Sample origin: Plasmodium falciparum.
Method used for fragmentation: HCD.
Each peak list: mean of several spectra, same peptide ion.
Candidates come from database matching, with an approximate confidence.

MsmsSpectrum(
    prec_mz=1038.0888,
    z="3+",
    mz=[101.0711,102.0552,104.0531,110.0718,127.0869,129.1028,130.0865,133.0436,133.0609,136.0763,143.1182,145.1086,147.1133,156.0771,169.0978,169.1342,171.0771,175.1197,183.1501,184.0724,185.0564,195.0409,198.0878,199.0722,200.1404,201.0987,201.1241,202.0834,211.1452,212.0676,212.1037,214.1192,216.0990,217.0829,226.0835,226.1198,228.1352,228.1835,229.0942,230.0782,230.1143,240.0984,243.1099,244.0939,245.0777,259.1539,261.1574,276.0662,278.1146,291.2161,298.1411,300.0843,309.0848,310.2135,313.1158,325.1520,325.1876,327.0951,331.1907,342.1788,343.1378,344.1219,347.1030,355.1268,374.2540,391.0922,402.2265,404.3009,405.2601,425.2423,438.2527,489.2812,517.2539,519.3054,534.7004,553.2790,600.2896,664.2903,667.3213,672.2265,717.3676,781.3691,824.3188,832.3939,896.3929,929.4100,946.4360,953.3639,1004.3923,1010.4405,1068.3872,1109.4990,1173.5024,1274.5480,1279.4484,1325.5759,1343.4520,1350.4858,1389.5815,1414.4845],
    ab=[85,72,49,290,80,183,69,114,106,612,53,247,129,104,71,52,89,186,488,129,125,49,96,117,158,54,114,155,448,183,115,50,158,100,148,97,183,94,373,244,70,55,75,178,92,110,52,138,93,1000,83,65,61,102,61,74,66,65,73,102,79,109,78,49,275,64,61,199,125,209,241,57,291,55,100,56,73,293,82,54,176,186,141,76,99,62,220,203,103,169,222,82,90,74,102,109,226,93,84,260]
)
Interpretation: (itraq4)-WADM(ox)C(cam)EDC(cam)DAPLVDTYNDNNDM(ox)K(itraq4), 99%
Chemical formula: C121[13C]6H190N32[15N]2O49S4
Matched intensity: 48%
Bond coverage: 19 of 22
Order not shown by the fragments: C8-D9, P11-V13
Marked peaks: 102.0552 -> immonium E; 104.0531 -> immonium M; 133.0436 -> immonium C(cam); 136.0763 -> immonium Y; 145.1086 -> cleaved tag; 291.2161 -> y1; 310.2135 -> internal PLV; 331.1907 -> b1; 344.1219 -> internal NDN; 347.1030 -> internal C(cam)DA; 374.2540 -> y2-CH4SO; 391.0922 -> internal DC(cam)D; 402.2265 -> b2; 425.2423 -> internal PLVD; 438.2527 -> y2; 489.2812 -> y3-CH4SO; 517.2539 -> b3; 553.2790 -> y3; 600.2896 -> b4-CH4SO; 664.2903 -> b4; 667.3213 -> y4; 717.3676 -> y5-CH4SO; 781.3691 -> y5; 824.3188 -> b5; 832.3939 -> y6-CH4SO; 896.3929 -> y6; 946.4360 -> y7-CH4SO; 953.3639 -> b6; 1004.3923 -> b7-CH4SO; 1010.4405 -> y7; 1068.3872 -> b7; 1109.4990 -> y8-CH4SO; 1173.5024 -> y8; 1274.5480 -> y9; 1279.4484 -> b9-CH4SO; 1325.5759 -> y10-CH4SO; 1343.4520 -> b9; 1350.4858 -> b10-CH4SO; 1389.5815 -> y10; 1414.4845 -> b10